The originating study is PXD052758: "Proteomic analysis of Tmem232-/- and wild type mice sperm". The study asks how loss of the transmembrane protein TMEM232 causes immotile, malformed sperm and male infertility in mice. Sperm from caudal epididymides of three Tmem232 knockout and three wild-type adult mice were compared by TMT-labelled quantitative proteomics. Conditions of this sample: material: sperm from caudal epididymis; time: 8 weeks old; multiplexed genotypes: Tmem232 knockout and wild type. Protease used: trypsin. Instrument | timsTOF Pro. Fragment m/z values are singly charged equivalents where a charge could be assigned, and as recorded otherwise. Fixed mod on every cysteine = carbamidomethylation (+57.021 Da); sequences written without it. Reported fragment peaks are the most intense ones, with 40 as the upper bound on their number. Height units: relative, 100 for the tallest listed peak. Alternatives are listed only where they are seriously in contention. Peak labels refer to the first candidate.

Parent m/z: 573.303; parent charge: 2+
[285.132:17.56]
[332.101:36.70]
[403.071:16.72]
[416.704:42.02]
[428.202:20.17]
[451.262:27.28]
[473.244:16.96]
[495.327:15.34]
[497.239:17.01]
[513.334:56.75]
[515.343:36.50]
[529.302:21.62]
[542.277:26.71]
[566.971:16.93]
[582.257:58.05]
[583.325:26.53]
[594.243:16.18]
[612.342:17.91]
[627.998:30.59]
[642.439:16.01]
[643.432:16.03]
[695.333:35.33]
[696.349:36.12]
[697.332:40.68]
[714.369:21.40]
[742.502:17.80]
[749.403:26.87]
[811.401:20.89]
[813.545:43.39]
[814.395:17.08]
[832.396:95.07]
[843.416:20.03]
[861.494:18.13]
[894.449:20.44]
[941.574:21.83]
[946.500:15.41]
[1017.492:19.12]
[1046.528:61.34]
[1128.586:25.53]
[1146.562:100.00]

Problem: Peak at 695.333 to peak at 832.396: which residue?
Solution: Observed 137.063, residue mass 137.059, matched to histidine (H).

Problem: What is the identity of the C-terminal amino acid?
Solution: Lysine [K].

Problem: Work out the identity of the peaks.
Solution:
582.257: y5
695.333: y6
832.396: y7
416.704: y7 2+
473.244: y8 2+
1046.528: y9
451.262: b4
811.401: b7
814.395: y7-H2O

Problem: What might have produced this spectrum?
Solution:
#1 VTLHICSSTK (very high)

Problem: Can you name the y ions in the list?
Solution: y5, y6, y7, y8 and y9.